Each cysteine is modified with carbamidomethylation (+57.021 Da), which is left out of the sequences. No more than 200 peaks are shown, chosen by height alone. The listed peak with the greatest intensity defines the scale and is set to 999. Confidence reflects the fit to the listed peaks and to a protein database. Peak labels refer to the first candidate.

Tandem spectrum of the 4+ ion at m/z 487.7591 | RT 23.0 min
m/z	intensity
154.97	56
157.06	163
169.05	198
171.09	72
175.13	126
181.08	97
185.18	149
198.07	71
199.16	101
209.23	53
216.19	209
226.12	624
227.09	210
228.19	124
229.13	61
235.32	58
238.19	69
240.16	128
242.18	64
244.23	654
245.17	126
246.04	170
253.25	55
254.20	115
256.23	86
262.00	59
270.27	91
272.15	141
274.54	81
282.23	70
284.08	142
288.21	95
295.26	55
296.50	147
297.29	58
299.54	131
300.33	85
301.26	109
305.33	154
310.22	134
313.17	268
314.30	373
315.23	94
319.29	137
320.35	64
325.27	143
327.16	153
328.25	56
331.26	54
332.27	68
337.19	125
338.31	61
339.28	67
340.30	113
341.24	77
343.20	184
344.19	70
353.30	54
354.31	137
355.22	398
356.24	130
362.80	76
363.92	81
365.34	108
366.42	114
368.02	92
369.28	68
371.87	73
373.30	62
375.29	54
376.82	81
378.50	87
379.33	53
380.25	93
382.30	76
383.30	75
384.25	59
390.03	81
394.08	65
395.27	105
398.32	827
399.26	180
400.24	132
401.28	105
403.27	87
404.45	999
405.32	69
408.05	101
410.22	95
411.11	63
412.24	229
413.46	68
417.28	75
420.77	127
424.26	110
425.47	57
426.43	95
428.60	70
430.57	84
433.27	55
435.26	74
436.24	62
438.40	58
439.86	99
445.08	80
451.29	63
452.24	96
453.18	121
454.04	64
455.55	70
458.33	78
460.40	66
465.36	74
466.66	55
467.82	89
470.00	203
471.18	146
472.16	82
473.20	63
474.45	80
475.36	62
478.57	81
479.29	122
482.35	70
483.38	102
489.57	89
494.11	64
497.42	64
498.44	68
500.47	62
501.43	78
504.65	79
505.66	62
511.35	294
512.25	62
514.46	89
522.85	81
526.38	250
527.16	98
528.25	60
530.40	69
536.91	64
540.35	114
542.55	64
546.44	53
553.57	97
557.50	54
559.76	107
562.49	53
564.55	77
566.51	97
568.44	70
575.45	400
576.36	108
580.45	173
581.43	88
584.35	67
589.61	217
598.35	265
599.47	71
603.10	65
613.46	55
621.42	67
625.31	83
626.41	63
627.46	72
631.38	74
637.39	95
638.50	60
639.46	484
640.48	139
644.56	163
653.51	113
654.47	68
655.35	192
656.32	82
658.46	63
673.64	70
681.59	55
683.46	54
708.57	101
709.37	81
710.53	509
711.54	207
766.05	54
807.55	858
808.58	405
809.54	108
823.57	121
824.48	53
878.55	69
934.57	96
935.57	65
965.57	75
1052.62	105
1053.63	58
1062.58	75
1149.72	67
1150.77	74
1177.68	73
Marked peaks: y(2) +PK 244.23, y(3) +V 343.20, y(5) +TG 501.43, y(6) +P 598.35, y(8) +PK 823.57, y(11) +PQE 1177.68, y(11)(2+) 589.61, y(12)(2+) +K 653.51, b(3) +QDS 331.26, y(3)-18 325.27, b(6)-18 625.31, a(2) 216.19, y(2)-18 or b(2)-18 226.12, y(6) isotope 599.47, y(8) isotope 824.48
Putative peptide: QDSSPQKPQEPKPTGVPK
Confidence in the match: 99%
Could also be: none
Modifications: none; Elemental formula: C84H138N24O29; Error: +0.6 ppm; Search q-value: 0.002

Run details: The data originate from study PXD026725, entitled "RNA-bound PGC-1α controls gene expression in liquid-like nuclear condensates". Taxon: Mus musculus. Proteins were digested with trypsin. Low-resolution MS/MS; allow 0.5 m/z on fragment masses.